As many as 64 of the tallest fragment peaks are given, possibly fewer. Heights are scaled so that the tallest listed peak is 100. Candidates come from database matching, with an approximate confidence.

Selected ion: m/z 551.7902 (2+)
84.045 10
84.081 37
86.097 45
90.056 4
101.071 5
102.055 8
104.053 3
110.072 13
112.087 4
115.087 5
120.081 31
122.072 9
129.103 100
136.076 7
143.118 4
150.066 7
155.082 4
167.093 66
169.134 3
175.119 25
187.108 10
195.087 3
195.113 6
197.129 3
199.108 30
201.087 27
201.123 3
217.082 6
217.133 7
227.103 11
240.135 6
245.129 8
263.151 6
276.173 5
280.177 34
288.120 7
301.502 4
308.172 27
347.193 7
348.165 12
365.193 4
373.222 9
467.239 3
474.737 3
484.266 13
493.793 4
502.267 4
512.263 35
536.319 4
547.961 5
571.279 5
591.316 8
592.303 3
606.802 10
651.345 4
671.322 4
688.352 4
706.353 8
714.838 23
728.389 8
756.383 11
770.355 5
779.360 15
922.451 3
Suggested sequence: (+57.02)-HLGFPFKEA
Assignment confidence: leaning
Not ruled out: H(+57.02)LGFPFKEA, doubtful
Localization is not certain.
From protein: Large ribosomal subunit protein uL5 (rplE, A0ABY6IA52)
Explained peaks for the leading candidate: y1 (90.06), y3 (347.19), y5 (591.32), b1 (195.09), b2 (308.17), b3 (365.19), b4 (512.26), b6 (756.38), y2-H2O (201.09), a1 (167.09), a2 (280.18), a4 (484.27), a6 (728.39), internal-PFK (373.22), internal-PFKE (502.27), imm(E-H2O) (84.05), imm(K-NH3) (84.08), imm(L/I) (86.10), imm(E) (102.06), imm(H) (110.07), imm(F) (120.08)

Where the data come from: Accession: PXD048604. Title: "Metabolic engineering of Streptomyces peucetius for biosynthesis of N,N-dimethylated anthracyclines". The biological source of the sample is Streptomyces peucetius subsp. caesius. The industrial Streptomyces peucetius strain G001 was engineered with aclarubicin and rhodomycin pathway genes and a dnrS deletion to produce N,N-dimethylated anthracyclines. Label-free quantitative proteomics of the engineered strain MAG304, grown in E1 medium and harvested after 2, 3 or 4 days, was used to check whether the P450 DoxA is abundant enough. Digestion of the proteins employed trypsin. Instrument used: Q Exactive HF. Fragmentation used: HCD.